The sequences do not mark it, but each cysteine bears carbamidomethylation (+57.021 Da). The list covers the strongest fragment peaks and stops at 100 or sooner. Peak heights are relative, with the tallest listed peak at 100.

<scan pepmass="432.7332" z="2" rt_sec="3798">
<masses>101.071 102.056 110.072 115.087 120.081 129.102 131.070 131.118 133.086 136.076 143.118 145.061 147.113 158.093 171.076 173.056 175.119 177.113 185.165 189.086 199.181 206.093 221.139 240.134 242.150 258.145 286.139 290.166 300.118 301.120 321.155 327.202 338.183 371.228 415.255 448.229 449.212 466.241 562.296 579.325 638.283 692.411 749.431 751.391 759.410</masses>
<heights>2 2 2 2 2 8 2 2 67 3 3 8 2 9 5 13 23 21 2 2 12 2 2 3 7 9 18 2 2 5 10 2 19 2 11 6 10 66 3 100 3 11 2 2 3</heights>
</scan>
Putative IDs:
- DGLIQYR (0.99)
Mods: none | Elemental formula: C38H61N11O12 | Calculated mass: 863.4501 Da | Precursor error: +2.0 ppm | Share of listed intensity explained: 65% | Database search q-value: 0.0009 | Precursor neutral mass: 863.452 Da
Peak identities: Q immonium at 101.071, Y immonium at 136.076, a2 at 145.061, y1-NH3 at 158.093, b2 at 173.056, y1 at 175.119, int(IQ) at 242.150, a3 at 258.145, b3 at 286.139, y4(2+) at 290.166, y2-NH3 at 321.155, y2 at 338.183, y3-H2O at 448.229, y3-NH3 at 449.212, y3 at 466.241, y4-NH3 at 562.296, y4 at 579.325, y5 at 692.411, y6 at 749.431

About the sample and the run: The proteins were cleaved with trypsin. Acquired on Q Exactive.